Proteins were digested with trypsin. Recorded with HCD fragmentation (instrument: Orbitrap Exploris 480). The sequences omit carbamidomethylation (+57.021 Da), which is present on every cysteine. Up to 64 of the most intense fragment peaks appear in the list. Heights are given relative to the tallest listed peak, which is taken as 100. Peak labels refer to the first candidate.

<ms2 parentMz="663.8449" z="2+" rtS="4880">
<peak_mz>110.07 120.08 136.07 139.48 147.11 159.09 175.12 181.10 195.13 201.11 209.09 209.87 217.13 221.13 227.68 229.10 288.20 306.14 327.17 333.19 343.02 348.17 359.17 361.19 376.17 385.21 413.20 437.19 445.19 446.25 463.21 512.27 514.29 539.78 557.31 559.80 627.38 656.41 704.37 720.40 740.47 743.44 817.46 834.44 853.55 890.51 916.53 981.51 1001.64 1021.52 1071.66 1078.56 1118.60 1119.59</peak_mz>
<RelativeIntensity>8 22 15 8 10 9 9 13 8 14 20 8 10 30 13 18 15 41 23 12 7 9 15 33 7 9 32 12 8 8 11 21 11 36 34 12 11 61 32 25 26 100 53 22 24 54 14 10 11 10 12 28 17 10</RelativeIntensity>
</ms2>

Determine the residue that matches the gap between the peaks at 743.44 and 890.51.
A residue mass of 147.07, that of phenylalanine (F), matches the observed gap of 147.07.

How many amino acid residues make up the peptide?
12 residues in total.

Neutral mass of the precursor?
Neutral mass: 1325.675 Da; formula: (m/z − 1.00728) × 2.

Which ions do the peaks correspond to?
120.08: imm(F), 175.12: y1, 181.10: a2, 209.09: b2, 306.14: b3, 333.19: y3, 437.19: b4, 559.80: y10++, 656.41: y6, 743.44: y7, 890.51: y8, 1118.60: y10

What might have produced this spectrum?
(pyro)-QPPMFSPLISAR (99%)

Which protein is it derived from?
Intersectin-2 (ITSN2, Q9NZM3), residues 105 to 116.

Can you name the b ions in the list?
b2, b3 and b4.

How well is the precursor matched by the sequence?
Since the calculated m/z is 663.8474, the error works out to -3.7 ppm.

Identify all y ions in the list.
y1, y3, y6, y7, y8 and y10.